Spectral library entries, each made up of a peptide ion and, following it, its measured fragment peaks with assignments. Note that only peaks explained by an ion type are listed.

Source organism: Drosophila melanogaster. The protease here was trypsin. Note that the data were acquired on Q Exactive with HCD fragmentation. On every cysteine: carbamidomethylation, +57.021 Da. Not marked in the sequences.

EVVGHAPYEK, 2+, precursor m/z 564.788
moz: 102.06 ab: 18 annotation: a_1
moz: 110.07 ab: 32 annotation: imm H
moz: 129.10 ab: 44 annotation: y_1-H2O
moz: 130.09 ab: 34 annotation: y_1-NH3
moz: 136.08 ab: 15 annotation: imm Y
moz: 147.11 ab: 38 annotation: y_1
moz: 167.09 ab: 8 annotation: int(GH-CO)
moz: 169.10 ab: 6 annotation: int(AP)
moz: 181.11 ab: 5 annotation: int(HA-CO)
moz: 195.09 ab: 20 annotation: int(GH)
moz: 201.12 ab: 100 annotation: a_2
moz: 209.10 ab: 9 annotation: int(HA)
moz: 211.11 ab: 13 annotation: b_2-H2O
moz: 229.12 ab: 28 annotation: b_2
moz: 233.13 ab: 13 annotation: int(PY-CO)
moz: 258.15 ab: 23 annotation: y_2-H2O
moz: 261.12 ab: 10 annotation: int(PY)
moz: 266.12 ab: 16 annotation: int(GHA)
moz: 276.16 ab: 20 annotation: y_2
moz: 294.15 ab: 22 annotation: int(VGH)
moz: 310.17 ab: 6 annotation: b_3-H2O
moz: 365.19 ab: 11 annotation: int(VGHA)
moz: 372.69 ab: 8 annotation: y_6++
moz: 390.16 ab: 18 annotation: int(PYE)
moz: 439.21 ab: 12 annotation: y_3
moz: 461.20 ab: 6 annotation: int(APYE)
moz: 504.26 ab: 19 annotation: b_5-H2O
moz: 522.26 ab: 6 annotation: b_5
moz: 536.27 ab: 63 annotation: y_4
moz: 575.29 ab: 16 annotation: b_6-H2O
moz: 589.30 ab: 5 annotation: y_5-H2O
moz: 593.30 ab: 8 annotation: b_6
moz: 607.31 ab: 26 annotation: y_5
moz: 801.38 ab: 10 annotation: y_7
Chance of being right: 0.99

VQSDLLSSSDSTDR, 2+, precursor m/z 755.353
moz: 101.07 ab: 20 annotation: imm Q
moz: 129.11 ab: 22 annotation: imm R
moz: 175.12 ab: 100 annotation: y_1
moz: 211.11 ab: 37 annotation: b_2-NH3
moz: 228.13 ab: 67 annotation: b_2
moz: 316.15 ab: 17 annotation: int(SDL)
moz: 478.23 ab: 81 annotation: y_4
moz: 767.31 ab: 20 annotation: y_7
moz: 854.35 ab: 83 annotation: y_8
moz: 967.43 ab: 51 annotation: y_9
moz: 1080.51 ab: 18 annotation: y_10
moz: 1282.57 ab: 58 annotation: y_12
Chance of being right: 0.99

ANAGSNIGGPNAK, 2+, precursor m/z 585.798
moz: 129.10 ab: 58 annotation: y_1-H2O
moz: 130.09 ab: 10 annotation: y_1-NH3
moz: 147.11 ab: 23 annotation: y_1
moz: 158.09 ab: 33 annotation: a_2
moz: 169.06 ab: 37 annotation: b_2-NH3
moz: 186.09 ab: 100 annotation: b_2
moz: 212.10 ab: 61 annotation: int(GGP)
moz: 218.15 ab: 15 annotation: y_2
moz: 257.12 ab: 10 annotation: b_3
moz: 269.13 ab: 22 annotation: int(GPN)
moz: 283.14 ab: 11 annotation: int(PNA)
moz: 297.12 ab: 10 annotation: b_4-NH3
moz: 332.19 ab: 11 annotation: y_3
moz: 429.24 ab: 34 annotation: y_4
moz: 486.27 ab: 35 annotation: y_5
moz: 543.29 ab: 85 annotation: y_6
moz: 656.37 ab: 11 annotation: y_7
moz: 857.45 ab: 11 annotation: y_9
moz: 914.47 ab: 15 annotation: y_10
Chance of being right: 0.99

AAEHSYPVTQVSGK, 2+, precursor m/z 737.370
moz: 101.07 ab: 16 annotation: imm Q
moz: 102.06 ab: 9 annotation: imm E
moz: 110.07 ab: 100 annotation: imm H
moz: 115.09 ab: 9 annotation: a_2
moz: 129.10 ab: 42 annotation: y_1-H2O
moz: 130.09 ab: 22 annotation: y_1-NH3
moz: 136.08 ab: 6 annotation: imm Y
moz: 143.08 ab: 11 annotation: b_2
moz: 147.11 ab: 34 annotation: y_1
moz: 169.13 ab: 11 annotation: int(PV-CO)
moz: 186.12 ab: 7 annotation: y_2-H2O
moz: 187.11 ab: 7 annotation: y_2-NH3
moz: 197.13 ab: 10 annotation: int(PV)
moz: 204.13 ab: 31 annotation: y_2
moz: 207.09 ab: 9 annotation: int(HS-H2O)
moz: 212.10 ab: 6 annotation: int(TQ-H2O)
moz: 225.10 ab: 19 annotation: int(HS)
moz: 230.11 ab: 21 annotation: int(TQ)
moz: 239.11 ab: 7 annotation: int(EH-CO)
moz: 249.10 ab: 13 annotation: int(EH-H2O)
moz: 267.11 ab: 28 annotation: int(EH)
moz: 280.16 ab: 15 annotation: int(PVT-H2O)
moz: 291.17 ab: 62 annotation: y_3
moz: 298.18 ab: 9 annotation: int(PVT)
moz: 329.18 ab: 9 annotation: int(VTQ)
moz: 336.13 ab: 8 annotation: int(EHS-H2O)
moz: 354.14 ab: 7 annotation: int(EHS)
moz: 378.67 ab: 9 annotation: b_7++
moz: 381.19 ab: 21 annotation: a_4
moz: 388.16 ab: 9 annotation: int(HSY)
moz: 390.23 ab: 17 annotation: y_4
moz: 409.18 ab: 21 annotation: b_4
moz: 426.24 ab: 27 annotation: int(PVTQ)
moz: 468.22 ab: 8 annotation: a_5
moz: 478.20 ab: 22 annotation: b_5-H2O
moz: 496.21 ab: 30 annotation: b_5
moz: 501.27 ab: 8 annotation: y_5-NH3
moz: 525.31 ab: 15 annotation: int(PVTQV)
moz: 619.34 ab: 22 annotation: y_6
moz: 631.28 ab: 13 annotation: a_6
moz: 641.27 ab: 32 annotation: b_6-H2O
moz: 659.28 ab: 36 annotation: b_6
moz: 815.46 ab: 32 annotation: y_8
moz: 855.40 ab: 12 annotation: b_8
moz: 938.43 ab: 10 annotation: b_9-H2O
moz: 978.53 ab: 10 annotation: y_9
moz: 1065.55 ab: 11 annotation: y_10
Chance of being right: 0.99

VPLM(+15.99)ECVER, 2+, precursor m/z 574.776
moz: 102.06 ab: 11 annotation: imm E
moz: 112.09 ab: 8 annotation: imm R-NH3
moz: 158.09 ab: 15 annotation: y_1-NH3
moz: 169.13 ab: 25 annotation: a_2
moz: 175.12 ab: 79 annotation: y_1
moz: 197.13 ab: 23 annotation: b_2
moz: 304.17 ab: 7 annotation: y_2
moz: 358.18 ab: 8 annotation: int(PLM(+15.99))
moz: 403.23 ab: 9 annotation: y_3
moz: 493.24 ab: 17 annotation: y_8-CH4SO++
moz: 525.24 ab: 8 annotation: y_8++
moz: 525.74 ab: 9 annotation: y_8++ M+1
moz: 563.26 ab: 31 annotation: y_4
moz: 692.31 ab: 56 annotation: y_5
moz: 775.34 ab: 100 annotation: y_6-CH4SO
moz: 839.34 ab: 31 annotation: y_6
moz: 888.43 ab: 72 annotation: y_7-CH4SO
moz: 952.43 ab: 18 annotation: y_7
moz: 985.48 ab: 30 annotation: y_8-CH4SO
Chance of being right: 0.99